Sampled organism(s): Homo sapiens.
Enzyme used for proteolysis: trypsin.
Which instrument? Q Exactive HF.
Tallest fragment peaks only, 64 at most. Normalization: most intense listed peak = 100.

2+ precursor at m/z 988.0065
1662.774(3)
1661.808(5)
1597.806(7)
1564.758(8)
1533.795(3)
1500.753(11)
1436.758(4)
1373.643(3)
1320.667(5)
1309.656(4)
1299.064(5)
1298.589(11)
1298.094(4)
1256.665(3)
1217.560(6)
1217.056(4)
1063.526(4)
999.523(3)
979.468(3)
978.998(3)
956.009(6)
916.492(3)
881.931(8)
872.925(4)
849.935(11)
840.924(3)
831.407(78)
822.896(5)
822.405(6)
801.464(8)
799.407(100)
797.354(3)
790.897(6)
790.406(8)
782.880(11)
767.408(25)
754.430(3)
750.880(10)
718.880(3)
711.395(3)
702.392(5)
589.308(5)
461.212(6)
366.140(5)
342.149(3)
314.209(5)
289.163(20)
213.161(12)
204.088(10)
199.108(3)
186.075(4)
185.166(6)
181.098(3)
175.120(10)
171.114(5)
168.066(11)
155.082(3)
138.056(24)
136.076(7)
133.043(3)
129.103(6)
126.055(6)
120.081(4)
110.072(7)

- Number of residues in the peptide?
  18 residues.

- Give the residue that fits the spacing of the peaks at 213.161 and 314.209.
  Peak-to-peak difference 101.048; matches threonine (T), residue mass 101.048.

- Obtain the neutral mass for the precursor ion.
  1973.998 Da [(m/z − 1.00728) × 2].

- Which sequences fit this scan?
  #1 VLTPPM[+15.9949]GTVM[+15.9949]DVLKGDNR 99%

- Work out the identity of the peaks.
  y1 at 175.120, a2 at 185.166, b2 at 213.161, y2 at 289.163, b3 at 314.209, int. PPM[+15.9949] at 342.149, y4 at 461.212, y5 at 589.308, y6 at 702.392, y14-CH4SO++ at 750.880, y14++ at 782.880, y15-CH4SO++ at 799.407, y7 at 801.464, y15-H2O++ at 822.405, y15-NH3++ at 822.896, y15++ at 831.407, y16-CH4SO++ at 849.935, y16-H2O++ at 872.925, y16++ at 881.931, y8 at 916.492, prec-CH4SO++ at 956.009, prec-H2O++ at 978.998, y9-CH4SO at 999.523, y9 at 1063.526, y12-CH4SO at 1256.665, y12 at 1320.667, y14-CH4SO at 1500.753, y14 at 1564.758, y15-CH4SO at 1597.806, y15 at 1661.808

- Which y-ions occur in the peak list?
  y1, y2, y4, y5, y6, y7, y8, y9, y12, y14, y15 and y16.

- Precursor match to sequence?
  The m/z should be 988.0030 in theory, so the error is +3.5 ppm.

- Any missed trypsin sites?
  1, on the C-terminal side of K14.